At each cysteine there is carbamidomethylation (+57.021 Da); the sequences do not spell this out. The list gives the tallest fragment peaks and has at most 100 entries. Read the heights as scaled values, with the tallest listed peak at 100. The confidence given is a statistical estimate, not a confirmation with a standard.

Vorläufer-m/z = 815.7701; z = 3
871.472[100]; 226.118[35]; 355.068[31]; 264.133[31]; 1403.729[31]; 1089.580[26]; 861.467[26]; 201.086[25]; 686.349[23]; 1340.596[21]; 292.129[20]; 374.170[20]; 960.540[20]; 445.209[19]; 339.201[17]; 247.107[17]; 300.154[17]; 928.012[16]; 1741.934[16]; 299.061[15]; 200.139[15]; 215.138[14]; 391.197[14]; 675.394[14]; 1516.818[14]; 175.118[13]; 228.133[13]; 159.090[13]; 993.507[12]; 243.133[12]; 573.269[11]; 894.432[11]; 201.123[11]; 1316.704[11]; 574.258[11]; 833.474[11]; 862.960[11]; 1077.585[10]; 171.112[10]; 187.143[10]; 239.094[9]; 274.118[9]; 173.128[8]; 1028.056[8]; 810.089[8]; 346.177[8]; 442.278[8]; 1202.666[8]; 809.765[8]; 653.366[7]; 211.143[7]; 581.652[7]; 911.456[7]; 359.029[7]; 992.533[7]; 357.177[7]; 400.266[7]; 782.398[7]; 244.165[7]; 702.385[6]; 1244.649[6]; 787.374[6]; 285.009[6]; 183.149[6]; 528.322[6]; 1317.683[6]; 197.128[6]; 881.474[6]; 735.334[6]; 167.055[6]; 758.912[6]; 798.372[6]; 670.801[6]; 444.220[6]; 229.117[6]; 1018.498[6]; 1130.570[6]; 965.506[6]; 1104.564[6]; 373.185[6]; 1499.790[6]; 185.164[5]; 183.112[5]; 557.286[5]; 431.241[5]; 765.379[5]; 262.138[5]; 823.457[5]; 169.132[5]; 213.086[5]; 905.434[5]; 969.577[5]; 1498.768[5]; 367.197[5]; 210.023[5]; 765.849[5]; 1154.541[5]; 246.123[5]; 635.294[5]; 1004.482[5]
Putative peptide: QYVAEIPQISNLEVWFQRPK
Assignment confidence: 0.99
Mods: none | Molecular formula: C114H173N29O31 | Calculated mass: 2444.2852 Da | Error: +1.3 ppm | Bond coverage: 16 of 19 | Precursor neutral mass: 2444.288 Da | Order taken from the database: Q1-Y2, P7-Q8, P19-K20
Annotated peaks: 159.090 is imm. W; 171.112 is internal VA; 173.128 is internal IS-28; 183.112 is internal IS-18; 183.149 is internal IP-28; 200.139 is internal NL-28; 201.086 is internal AE; 201.123 is internal IS; 211.143 is internal IP; 215.138 is internal EI-28; 226.118 is internal PQ; 228.133 is internal NL; 229.117 is internal EV; 243.133 is internal EI; 244.165 is y2; 264.133 is a2; 274.118 is b2-18; 292.129 is b2; 300.154 is internal VAE; 339.201 is internal IPQ; 357.177 is internal NLE; 373.185 is b3-18; 374.170 is b3-17; 391.197 is b3; 400.266 is y3; 431.241 is y6^2; 444.220 is b4-18; 445.209 is b4-17; 528.322 is y4; 573.269 is b5-18; 675.394 is y5; 686.349 is b6-18; 758.912 is y12^2; 809.765 is prec-18^3; 810.089 is prec-17^3; 861.467 is y6; 862.960 is y14-17^2; 871.472 is y14^2; 911.456 is b8-18; 928.012 is y15^2; 960.540 is y7; 992.533 is y16^2; 1028.056 is y17^2; 1077.585 is y18^2; 1089.580 is y8; 1202.666 is y9; 1316.704 is y10; 1403.729 is y11; 1499.790 is y12-17; 1516.818 is y12; 1741.934 is y14

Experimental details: Taxon: Nicotiana benthamiana. Sample details: material: leaf; treatment: biotin labelling; time: 2 h; extract: streptavidin enrichment of biotinylated proteins. The protease here was trypsin. Recorded with HCD fragmentation (instrument: Q Exactive).